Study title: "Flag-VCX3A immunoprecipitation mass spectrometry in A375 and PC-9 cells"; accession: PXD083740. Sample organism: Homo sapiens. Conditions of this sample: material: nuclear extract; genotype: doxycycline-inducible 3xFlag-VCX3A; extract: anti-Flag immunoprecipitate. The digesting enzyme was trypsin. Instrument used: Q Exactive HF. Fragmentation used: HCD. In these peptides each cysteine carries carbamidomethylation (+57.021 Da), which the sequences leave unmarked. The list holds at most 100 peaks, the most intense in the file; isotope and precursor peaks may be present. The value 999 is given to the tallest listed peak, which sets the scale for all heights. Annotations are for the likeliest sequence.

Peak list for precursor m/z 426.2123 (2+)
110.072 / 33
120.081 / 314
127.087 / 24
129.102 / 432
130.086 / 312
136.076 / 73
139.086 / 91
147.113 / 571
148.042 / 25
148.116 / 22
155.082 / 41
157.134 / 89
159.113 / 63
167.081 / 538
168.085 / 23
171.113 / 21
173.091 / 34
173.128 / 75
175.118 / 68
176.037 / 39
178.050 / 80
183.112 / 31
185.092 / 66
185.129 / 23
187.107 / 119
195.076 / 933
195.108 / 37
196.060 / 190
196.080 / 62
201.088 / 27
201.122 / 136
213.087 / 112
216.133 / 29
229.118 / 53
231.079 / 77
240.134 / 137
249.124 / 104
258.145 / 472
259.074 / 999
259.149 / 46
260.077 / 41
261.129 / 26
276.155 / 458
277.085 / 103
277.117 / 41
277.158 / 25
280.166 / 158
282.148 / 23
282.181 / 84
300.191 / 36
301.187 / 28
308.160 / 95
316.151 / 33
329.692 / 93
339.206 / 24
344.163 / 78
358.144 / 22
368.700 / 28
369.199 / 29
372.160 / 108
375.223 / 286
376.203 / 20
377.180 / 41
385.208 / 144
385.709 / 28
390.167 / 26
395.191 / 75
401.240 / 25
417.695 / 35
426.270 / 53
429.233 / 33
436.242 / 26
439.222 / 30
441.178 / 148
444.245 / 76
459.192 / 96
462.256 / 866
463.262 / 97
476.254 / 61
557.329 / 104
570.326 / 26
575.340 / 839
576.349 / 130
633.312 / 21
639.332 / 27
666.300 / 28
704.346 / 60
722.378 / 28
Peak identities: 129.102: y1-H2O | 130.086: y1-NH3 | 147.113: y1 | 148.116: y1 iso1 | 159.113: int SV-CO | 173.128: int LS-CO | 183.112: int LS-H2O | 187.107: int SV | 201.122: int LS | 213.087: b2-CH4SO | 229.118: int VE | 258.145: y2-H2O | 259.074: b2-H2O | 259.149: y2-H2O iso1 | 260.077: b2-H2O iso1 | 276.155: y2 | 277.085: b2 | 277.158: y2 iso1 | 282.181: int LSV-H2O | 300.191: int LSV | 316.151: int SVE | 372.160: b3-H2O | 375.223: y3 | 390.167: b3 | 417.695: parent-NH3²⁺ | 429.233: int LSVE | 444.245: y4-H2O | 459.192: b4-H2O | 462.256: y4 | 463.262: y4 iso1 | 557.329: y5-H2O | 575.340: y5 | 722.378: y6
Hits:
  EM[+15.9949]LSVEK	99%
PTMs: oxidation on M2
Precursor mass error: -0.7 ppm
Share of listed intensity explained: 59%
Bond coverage: 6 of 6
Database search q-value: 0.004
Residues whose order the peaks leave open: none